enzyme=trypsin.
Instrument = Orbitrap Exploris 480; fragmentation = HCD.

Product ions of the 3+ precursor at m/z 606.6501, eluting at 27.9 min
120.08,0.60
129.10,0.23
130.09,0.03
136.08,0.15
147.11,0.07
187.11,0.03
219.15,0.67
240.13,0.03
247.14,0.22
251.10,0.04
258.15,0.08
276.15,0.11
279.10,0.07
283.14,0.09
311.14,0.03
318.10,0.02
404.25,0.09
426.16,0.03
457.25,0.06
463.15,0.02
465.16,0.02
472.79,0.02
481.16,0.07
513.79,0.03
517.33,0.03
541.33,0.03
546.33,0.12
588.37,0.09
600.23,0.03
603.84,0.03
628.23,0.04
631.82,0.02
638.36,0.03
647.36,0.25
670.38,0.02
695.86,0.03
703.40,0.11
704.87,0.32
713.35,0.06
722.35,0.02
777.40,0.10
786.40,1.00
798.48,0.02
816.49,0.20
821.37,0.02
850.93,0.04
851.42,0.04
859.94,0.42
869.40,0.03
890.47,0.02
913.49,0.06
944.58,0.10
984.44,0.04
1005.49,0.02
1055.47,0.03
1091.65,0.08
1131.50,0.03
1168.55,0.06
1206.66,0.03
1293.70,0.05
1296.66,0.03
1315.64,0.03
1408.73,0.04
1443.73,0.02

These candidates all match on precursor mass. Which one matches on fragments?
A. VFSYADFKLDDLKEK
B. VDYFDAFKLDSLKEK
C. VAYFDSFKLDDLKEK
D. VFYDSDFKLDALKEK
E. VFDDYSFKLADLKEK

Candidate D.

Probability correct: 99%
Peak labels:
* 120.08 = immonium F
* 129.10 = y1-18
* 130.09 = y1-17
* 136.08 = immonium Y
* 147.11 = y1
* 219.15 = a2
* 247.14 = b2
* 251.10 = int(YD-28)
* 258.15 = y2-18
* 276.15 = y2
* 279.10 = int(YD)
* 283.14 = int(FY-28)
* 311.14 = int(FY)
* 318.10 = int(DSD)
* 404.25 = y3
* 426.16 = int(FYD)
* 465.16 = int(DSDF)
* 472.79 = y8^2
* 481.16 = int(YDSD)
* 517.33 = y4
* 546.33 = y9^2
* 588.37 = y5
* 603.84 = y10^2
* 638.36 = y11-18^2
* 647.36 = y11^2
* 695.86 = y12-18^2
* 703.40 = y6
* 704.87 = y12^2
* 777.40 = y13-18^2
* 786.40 = y13^2
* 798.48 = y7-18
* 816.49 = y7
* 850.93 = y14-18^2
* 851.42 = y14-17^2
* 859.94 = y14^2
* 944.58 = y8
* 984.44 = b8-18
* 1091.65 = y9
* 1293.70 = y11
* 1408.73 = y12